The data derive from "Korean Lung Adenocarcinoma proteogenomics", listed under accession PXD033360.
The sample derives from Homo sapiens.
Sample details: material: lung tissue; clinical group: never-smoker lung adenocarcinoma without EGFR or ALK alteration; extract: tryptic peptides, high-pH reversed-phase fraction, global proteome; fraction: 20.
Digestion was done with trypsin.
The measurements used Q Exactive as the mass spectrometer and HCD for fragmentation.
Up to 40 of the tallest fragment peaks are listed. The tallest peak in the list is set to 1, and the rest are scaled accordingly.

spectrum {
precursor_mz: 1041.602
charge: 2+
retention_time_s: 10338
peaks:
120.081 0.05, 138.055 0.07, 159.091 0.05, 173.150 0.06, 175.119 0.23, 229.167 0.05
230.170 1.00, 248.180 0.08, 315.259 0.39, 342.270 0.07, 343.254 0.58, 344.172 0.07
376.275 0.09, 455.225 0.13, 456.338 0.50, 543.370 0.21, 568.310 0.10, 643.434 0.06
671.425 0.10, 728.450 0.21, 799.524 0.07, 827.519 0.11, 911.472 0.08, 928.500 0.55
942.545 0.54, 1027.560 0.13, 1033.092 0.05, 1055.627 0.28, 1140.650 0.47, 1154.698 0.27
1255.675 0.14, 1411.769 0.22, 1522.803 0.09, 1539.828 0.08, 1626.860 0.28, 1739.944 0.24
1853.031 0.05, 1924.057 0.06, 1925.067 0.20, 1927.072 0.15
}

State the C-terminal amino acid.
R, that is, arginine.

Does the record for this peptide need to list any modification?
Yes; a TMT 6/10/11-plex tag on the N-terminus.

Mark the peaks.
175.12 is y1 +R, 928.50 is y8, 1027.56 is y9 +V, 1140.65 is y10 +L, 1255.68 is y11 +D, 1411.77 is y13 +GV, 1539.83 is y14 +Q, 1626.86 is y15 +S, 1739.94 is y16 +L, 343.25 is b1 +[TMT6plex]-I, 456.34 is b2 +L, 543.37 is b3 +S, 671.43 is b4 +Q, 728.45 is b5 +G, 827.52 is b6 +V, 942.55 is b7 +D, 1055.63 is b8 +L, 1154.70 is b9 +V, 344.17 is y2-17, 911.47 is y8-17, 1522.80 is y14-17, 315.26 is a1, 643.43 is a4, 799.52 is a6, 1033.09 is prec-17^2, 455.23 is int(PASAQ), 568.31 is int(PASAQL), 159.09 is imm. W, 230.17 is cleaved tag

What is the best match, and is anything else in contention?
#1 [TMT6plex]-ILSQGVDLVPASAQLWR | high

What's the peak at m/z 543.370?
Peak at m/z 543.370, assigned b3: the first 3 residues (ILS), charge 1+.

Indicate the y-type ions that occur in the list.
y1, y8, y9, y10, y11, y13, y14, y15 and y16.

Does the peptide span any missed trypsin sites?
Count: 0.